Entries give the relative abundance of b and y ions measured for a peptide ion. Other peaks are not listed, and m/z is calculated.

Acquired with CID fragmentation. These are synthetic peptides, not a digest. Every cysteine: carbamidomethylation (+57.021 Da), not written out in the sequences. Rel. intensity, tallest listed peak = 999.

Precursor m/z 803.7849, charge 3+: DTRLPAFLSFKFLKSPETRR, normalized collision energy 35
-----
281.159 (4) = y4++
292.164 (7) = b5++
331.220 (19) = y2+
373.183 (103) = b3+
373.201 (103) = y6++
401.216 (32) = b7++
432.268 (115) = y3+
437.249 (43) = y7++
486.267 (64) = b4+
493.791 (40) = y8++
501.274 (41) = b9++
561.310 (36) = y4+
567.325 (88) = y9++
574.809 (56) = b10++
583.320 (33) = b5+
631.372 (47) = y10++
654.357 (164) = b6+
658.363 (132) = y5+
704.907 (51) = y11++
712.390 (169) = b12++
745.395 (496) = y6+
748.423 (106) = y12++
768.932 (259) = b13++
832.980 (159) = b14++
873.490 (148) = y7+
876.496 (97) = b15++
878.499 (457) = y14++
914.017 (49) = y15++
914.509 (156) = b8+
925.022 (57) = b16++
962.544 (999) = y16++
986.574 (81) = y8+
989.543 (403) = b17++
1001.541 (112) = b9+
1019.086 (627) = y17++
1040.067 (68) = b18++
1097.136 (88) = y18++
1118.118 (592) = b19++
1133.643 (46) = y9+
1147.660 (10) = y19++
1148.610 (121) = b10+
1261.738 (3) = y10+
1276.705 (41) = b11+
1408.806 (13) = y11+
1423.773 (24) = b12+
1495.838 (2) = y12+
1536.857 (17) = b13+
1664.952 (8) = b14+
1751.984 (7) = b15+
1978.080 (2) = b17+
-----

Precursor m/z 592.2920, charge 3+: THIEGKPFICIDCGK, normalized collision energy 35
-----
204.134 (13) = y2+
239.114 (217) = b2+
240.100 (24) = y4++
241.124 (3) = b4++
352.198 (121) = b3+
364.165 (111) = y3+
376.657 (6) = y6++
382.208 (4) = b7++
433.199 (8) = y7++
479.192 (36) = y4+
481.241 (46) = b4+
506.733 (11) = y8++
512.285 (35) = b9++
538.262 (21) = b5+
555.260 (78) = y9++
592.276 (1) = y5+
592.300 (1) = b10++
619.307 (16) = y10++
647.818 (138) = y11++
648.842 (29) = b11++
666.357 (30) = b6+
706.356 (110) = b12++
712.339 (256) = y12++
752.307 (99) = y6+
763.410 (4) = b7+
768.881 (999) = y13++
786.371 (12) = b13++
865.391 (38) = y7+
910.478 (10) = b8+
1012.459 (13) = y8+
1023.562 (9) = b9+
1109.512 (156) = y9+
1183.593 (3) = b10+
1294.628 (3) = y11+
1296.677 (3) = b11+
1423.671 (1) = y12+
-----

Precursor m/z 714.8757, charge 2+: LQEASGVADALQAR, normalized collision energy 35
-----
242.150 (137) = b2+
246.156 (59) = y2+
371.193 (97) = b3+
374.215 (202) = y3+
422.238 (4) = y8++
442.230 (122) = b4+
487.299 (191) = y4+
494.265 (36) = y10++
529.262 (85) = b5+
558.336 (236) = y5+
586.283 (81) = b6+
594.304 (50) = y12++
658.334 (149) = y13++
673.363 (429) = y6+
685.352 (400) = b7+
744.400 (999) = y7+
756.389 (160) = b8+
843.468 (167) = y8+
871.416 (118) = b9+
900.490 (536) = y9+
942.453 (95) = b10+
987.522 (502) = y10+
1055.537 (187) = b11+
1058.559 (325) = y11+
1183.595 (119) = b12+
1187.601 (510) = y12+
1254.632 (60) = b13+
-----

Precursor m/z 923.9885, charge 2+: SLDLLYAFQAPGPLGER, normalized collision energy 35
-----
304.162 (3) = y2+
316.150 (10) = b3+
361.183 (37) = y3+
429.234 (11) = b4+
474.267 (2) = y4+
536.283 (1) = y10++
542.318 (32) = b5+
571.320 (35) = y5+
628.341 (31) = y6+
653.333 (4) = y12++
705.382 (42) = b6+
709.875 (4) = y13++
725.394 (999) = y7+
766.417 (10) = y14++
776.419 (81) = b7+
796.431 (490) = y8+
823.930 (4) = y15++
880.473 (2) = y16++
923.487 (1) = b8+
924.490 (1) = y9+
1051.546 (186) = b9+
1071.558 (200) = y10+
1122.583 (496) = b10+
1142.595 (150) = y11+
1219.636 (14) = b11+
1276.657 (15) = b12+
1305.659 (128) = y12+
1373.710 (1) = b13+
1418.743 (16) = y13+
1486.794 (43) = b14+
1531.827 (1) = y14+
1543.816 (6) = b15+
1646.854 (1) = y15+
1672.858 (14) = b16+
-----